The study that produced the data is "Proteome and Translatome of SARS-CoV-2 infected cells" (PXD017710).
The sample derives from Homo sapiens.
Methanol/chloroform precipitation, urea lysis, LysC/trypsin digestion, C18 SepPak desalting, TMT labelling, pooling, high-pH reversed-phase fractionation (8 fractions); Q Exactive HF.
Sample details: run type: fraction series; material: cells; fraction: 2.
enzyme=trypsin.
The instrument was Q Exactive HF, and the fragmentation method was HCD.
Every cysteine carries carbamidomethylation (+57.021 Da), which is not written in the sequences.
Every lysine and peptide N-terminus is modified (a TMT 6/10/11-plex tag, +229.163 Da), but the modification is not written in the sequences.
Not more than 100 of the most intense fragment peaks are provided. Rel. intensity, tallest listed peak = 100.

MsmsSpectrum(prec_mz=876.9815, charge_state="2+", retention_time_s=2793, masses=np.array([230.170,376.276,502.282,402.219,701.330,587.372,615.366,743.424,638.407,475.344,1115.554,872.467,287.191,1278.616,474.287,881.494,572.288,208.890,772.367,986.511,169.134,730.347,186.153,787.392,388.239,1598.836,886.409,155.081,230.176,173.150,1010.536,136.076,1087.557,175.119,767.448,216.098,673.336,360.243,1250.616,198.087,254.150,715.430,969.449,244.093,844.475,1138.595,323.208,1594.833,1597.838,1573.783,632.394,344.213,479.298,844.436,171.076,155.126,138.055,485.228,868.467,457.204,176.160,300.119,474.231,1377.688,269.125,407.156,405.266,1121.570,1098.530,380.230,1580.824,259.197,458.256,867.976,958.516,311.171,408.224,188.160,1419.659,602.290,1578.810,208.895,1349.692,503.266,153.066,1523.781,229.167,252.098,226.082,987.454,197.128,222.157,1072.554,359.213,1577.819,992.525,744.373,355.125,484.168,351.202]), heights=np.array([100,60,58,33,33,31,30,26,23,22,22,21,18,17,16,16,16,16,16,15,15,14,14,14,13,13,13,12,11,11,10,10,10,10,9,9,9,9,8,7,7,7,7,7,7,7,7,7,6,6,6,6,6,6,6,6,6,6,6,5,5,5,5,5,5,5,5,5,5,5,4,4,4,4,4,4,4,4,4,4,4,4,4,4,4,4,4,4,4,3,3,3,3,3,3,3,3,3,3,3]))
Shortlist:
  GTNIQENEYVK, probability 99%
Chemical formula: C71[13C]8H127N17[15N]2O25; Error: +1.4 ppm; Share of listed intensity explained: 56%; Cleavages seen: 10 of 10; Protein match: Protein pelota homolog (PELO, Q9BRX2); Measured neutral mass: 1751.948 Da
Peaks accounted for: y1 +K = 376.276, y2 +V = 475.344, y3 +Y = 638.407, y4 +E = 767.448, y5 +N = 881.494, y6 +E = 1010.536, y7 +Q = 1138.595, b1 +G = 287.191, b2 +T = 388.239, b3 +N = 502.282, b4 +I = 615.366, b5 +Q = 743.424, b6 +E = 872.467, b7 +N = 986.511, b8 +E = 1115.554, b9 +Y = 1278.616, b10 +V = 1377.688, y6-H2O = 992.525, y7-NH3 = 1121.570, b8-NH3 = 1098.530, a1 = 259.197, a2 = 360.243, a3 = 474.287, a4 = 587.372, a5 = 715.430, a6 = 844.475, a7 = 958.516, a8 = 1087.557, a9 = 1250.616, a10 = 1349.692, precursor-H2O++ = 867.976, precursor-NH3++ = 868.467, internal-NEY = 407.156, imm Y = 136.076, intact tag = 230.170